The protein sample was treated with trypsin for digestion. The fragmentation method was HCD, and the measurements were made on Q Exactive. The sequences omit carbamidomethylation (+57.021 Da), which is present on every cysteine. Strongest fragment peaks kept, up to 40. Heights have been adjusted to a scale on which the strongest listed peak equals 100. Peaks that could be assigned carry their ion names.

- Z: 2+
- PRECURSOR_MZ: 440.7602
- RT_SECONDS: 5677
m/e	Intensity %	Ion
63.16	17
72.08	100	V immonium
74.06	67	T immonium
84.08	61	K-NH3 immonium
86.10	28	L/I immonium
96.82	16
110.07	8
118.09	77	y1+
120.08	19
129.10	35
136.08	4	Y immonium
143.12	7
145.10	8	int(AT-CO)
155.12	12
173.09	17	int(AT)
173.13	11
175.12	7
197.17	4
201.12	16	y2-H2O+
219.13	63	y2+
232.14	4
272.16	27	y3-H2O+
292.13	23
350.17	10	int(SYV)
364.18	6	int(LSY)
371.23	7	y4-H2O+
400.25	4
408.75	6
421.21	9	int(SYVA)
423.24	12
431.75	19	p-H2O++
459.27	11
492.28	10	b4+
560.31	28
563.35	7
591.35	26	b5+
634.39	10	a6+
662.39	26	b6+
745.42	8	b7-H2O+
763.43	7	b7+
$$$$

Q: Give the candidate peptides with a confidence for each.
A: KLSYVATV
Probability correct: 0.98

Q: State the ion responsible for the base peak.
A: At m/z 72.08 the ion is V immonium, which denotes the immonium ion of valine.

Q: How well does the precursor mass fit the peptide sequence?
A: Since the calculated m/z is 440.7606, the error works out to -0.8 ppm.